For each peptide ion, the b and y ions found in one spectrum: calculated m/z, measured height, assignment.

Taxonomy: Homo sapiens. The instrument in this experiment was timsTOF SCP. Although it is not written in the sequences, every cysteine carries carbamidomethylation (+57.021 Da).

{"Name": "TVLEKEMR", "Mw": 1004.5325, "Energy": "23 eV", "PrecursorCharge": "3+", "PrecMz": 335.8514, "peakList": [[435.202,100,"y3+"],[692.340,95,"y5+"],[403.215,51,"y6++"],[306.159,45,"y2+"],[563.297,14,"y4+"]]}

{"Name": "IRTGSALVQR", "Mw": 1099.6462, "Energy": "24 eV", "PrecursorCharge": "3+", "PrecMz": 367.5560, "peakList": [[402.246,100,"y3+"],[586.331,80,"b6+"],[428.262,65,"b4+"],[699.415,44,"b7+"],[494.288,43,"y9++"],[270.192,41,"b2+"],[303.178,37,"y2+"],[371.240,36,"b3+"],[416.238,36,"y8++"],[515.294,34,"b5+"],[515.330,34,"y4+"],[673.399,25,"y6+"],[586.367,21,"y5+"]]}

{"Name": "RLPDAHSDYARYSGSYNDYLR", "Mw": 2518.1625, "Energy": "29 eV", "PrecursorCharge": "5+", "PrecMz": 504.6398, "peakList": [[288.203,100,"y2+"],[451.266,66,"y3+"],[482.272,50,"b4+"],[345.688,43,"b6++"],[553.309,41,"b5+"],[795.376,35,"b14++"],[838.892,35,"b15++"],[389.204,34,"b7++"],[446.717,31,"b8++"],[680.336,30,"y5+"],[367.245,29,"b3+"],[270.192,26,"b2+"],[566.293,23,"y4+"],[690.368,23,"b6+"],[892.427,17,"b8+"],[1055.490,7,"b9+"]]}

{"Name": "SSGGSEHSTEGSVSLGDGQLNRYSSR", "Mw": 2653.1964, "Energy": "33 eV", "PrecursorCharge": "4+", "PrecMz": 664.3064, "peakList": [[626.805,100,"y11++"],[683.347,60,"y12++"],[726.863,53,"y13++"],[349.183,35,"y3+"],[540.781,35,"y9++"],[848.424,35,"y16++"],[776.397,32,"y14++"],[552.215,29,"b12++"],[645.266,28,"b14++"],[642.248,28,"b7+"],[601.750,27,"b13++"],[232.093,27,"b3+"],[963.469,22,"y18++"],[512.246,22,"y4+"],[1016.392,22,"b11+"],[415.667,21,"b9++"],[508.699,21,"b11++"],[912.945,21,"y17++"],[819.913,21,"y15++"],[729.280,19,"b8+"],[830.328,18,"b9+"],[959.370,17,"b10+"],[480.189,16,"b10++"],[1006.985,15,"y19++"],[1195.581,14,"y10+"],[1103.424,11,"b12+"],[598.294,3,"y10++"]]}

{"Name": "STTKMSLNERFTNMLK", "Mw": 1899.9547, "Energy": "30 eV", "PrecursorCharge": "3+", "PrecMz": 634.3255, "peakList": [[606.328,100,"y5+"],[260.197,71,"y2+"],[576.795,70,"y9++"],[806.421,69,"y13++"],[856.945,62,"y14++"],[821.390,50,"b14++"],[633.337,46,"y10++"],[755.870,46,"b13++"],[742.373,39,"y12++"],[676.853,38,"y11++"],[648.324,36,"b11++"],[377.202,32,"y6++"],[749.386,32,"b7+"],[753.396,20,"y6+"],[549.270,11,"b5+"]]}

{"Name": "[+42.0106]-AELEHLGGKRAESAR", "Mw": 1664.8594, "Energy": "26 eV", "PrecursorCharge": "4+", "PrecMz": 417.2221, "peakList": [[333.188,100,"y3+"],[591.329,75,"y11++"],[522.799,51,"y10++"],[462.231,50,"y4+"],[466.257,48,"y9++"],[567.307,30,"b10++"],[533.268,16,"y5+"],[655.850,7,"y12++"]]}

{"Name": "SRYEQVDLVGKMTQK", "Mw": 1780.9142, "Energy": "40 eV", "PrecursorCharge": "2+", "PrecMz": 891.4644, "peakList": [[878.400,100,"b7+"],[507.260,79,"y4+"],[536.246,64,"b4+"],[407.204,61,"b3+"],[635.354,42,"y5+"],[763.373,39,"b6+"],[376.219,32,"y3+"],[904.528,18,"y8+"],[1275.669,10,"b11+"],[692.376,8,"y6+"]]}

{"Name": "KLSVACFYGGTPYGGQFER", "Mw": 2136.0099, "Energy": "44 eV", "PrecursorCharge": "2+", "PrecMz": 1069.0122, "peakList": [[659.354,100,"b6+"],[693.331,94,"y6+"],[953.448,78,"y8+"],[806.423,66,"b7+"],[499.324,30,"b5+"],[969.486,13,"b8+"]]}

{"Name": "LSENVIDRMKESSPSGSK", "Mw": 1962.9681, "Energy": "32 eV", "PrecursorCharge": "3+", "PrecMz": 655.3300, "peakList": [[925.949,100,"y17++"],[711.356,63,"y13++"],[475.251,63,"y5+"],[378.198,59,"y4+"],[656.361,54,"b6+"],[760.891,54,"y14++"],[453.730,52,"y9++"],[654.814,52,"y12++"],[519.250,51,"y10++"],[444.209,49,"b4+"],[817.912,46,"y15++"],[882.433,46,"y16++"],[649.315,42,"y7+"],[597.301,41,"y11++"],[778.358,37,"y8+"],[291.166,34,"y3+"],[543.277,30,"b5+"],[562.283,21,"y6+"],[330.166,19,"b3+"],[658.337,17,"b11++"],[1037.493,16,"y10+"],[909.439,15,"b17++"]]}

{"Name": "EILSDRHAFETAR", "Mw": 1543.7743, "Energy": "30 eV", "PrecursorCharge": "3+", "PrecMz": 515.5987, "peakList": [[651.831,100,"y11++"],[595.289,55,"y10++"],[476.246,22,"y4+"],[831.411,20,"y7+"],[623.315,20,"y5+"],[461.741,18,"b8++"],[416.209,15,"y7++"],[246.156,15,"y2+"],[357.693,14,"b6++"],[347.204,14,"y3+"],[243.134,14,"b2+"],[494.260,14,"y8++"],[650.320,13,"b11++"],[694.352,13,"y6+"],[551.773,12,"y9++"],[851.437,12,"b7+"],[714.378,11,"b6+"],[599.796,9,"b10++"],[922.474,8,"b8+"],[356.218,3,"b3+"],[708.373,2,"y12++"]]}

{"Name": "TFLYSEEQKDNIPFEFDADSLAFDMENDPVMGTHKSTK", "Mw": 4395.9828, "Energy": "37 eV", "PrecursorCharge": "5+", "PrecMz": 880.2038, "peakList": [[249.123,100,"b2+"],[463.287,98,"y4+"],[678.309,98,"b11++"],[921.433,96,"b15++"],[612.303,77,"b5+"],[722.348,71,"y13++"],[543.292,69,"y10++"],[1010.977,64,"y18++"],[845.382,63,"y15++"],[889.456,61,"y8+"],[954.435,60,"y17++"],[621.288,54,"b10++"],[787.869,54,"y14++"],[657.827,53,"y12++"],[918.916,53,"y16++"],[758.416,52,"y7+"],[734.851,47,"b12++"],[525.271,45,"b4+"],[362.207,43,"b3+"],[1085.577,41,"y10+"],[783.378,40,"b13++"],[600.806,37,"y11++"],[335.193,27,"y3+"],[701.394,13,"y6+"]]}

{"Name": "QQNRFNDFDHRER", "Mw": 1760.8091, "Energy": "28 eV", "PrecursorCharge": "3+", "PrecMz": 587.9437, "peakList": [[299.164,100,"y4++"],[430.212,70,"y6++"],[460.263,50,"y3+"],[487.726,45,"y7++"],[356.678,43,"y5++"],[371.167,41,"b3+"],[674.337,34,"b5+"],[304.162,32,"y2+"],[794.356,29,"b12++"],[696.332,28,"y10++"],[753.353,20,"y11++"],[1165.502,15,"b9+"],[544.747,13,"y8++"],[903.407,13,"b7+"],[859.417,7,"y6+"]]}

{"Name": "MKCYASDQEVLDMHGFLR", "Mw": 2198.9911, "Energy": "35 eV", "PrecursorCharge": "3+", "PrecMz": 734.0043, "peakList": [[492.293,100,"y4+"],[260.143,66,"b2+"],[629.352,65,"y5+"],[315.180,63,"y5++"],[428.670,50,"b7++"],[494.755,46,"y8++"],[583.237,41,"b4+"],[420.173,36,"b3+"],[1087.572,36,"y9+"],[970.935,35,"y16++"],[720.810,32,"b12++"],[854.860,31,"b14++"],[380.700,31,"y6++"],[288.203,30,"y2+"],[438.213,30,"y7++"],[760.392,29,"y6+"],[544.289,29,"y9++"],[435.271,28,"y3+"],[856.333,27,"b7+"],[608.811,27,"y10++"],[672.840,27,"y11++"],[606.755,26,"b10++"],[773.870,26,"y13++"],[809.388,25,"y14++"],[730.354,23,"y12++"],[557.221,22,"b9++"],[890.920,20,"y15++"],[1034.983,20,"y17++"],[741.306,19,"b6+"],[875.419,19,"y7+"],[1113.434,18,"b9+"],[988.503,18,"y8+"],[654.274,17,"b5+"],[984.391,13,"b8+"],[492.699,12,"b8++"],[883.371,10,"b15++"],[1216.614,5,"y10+"]]}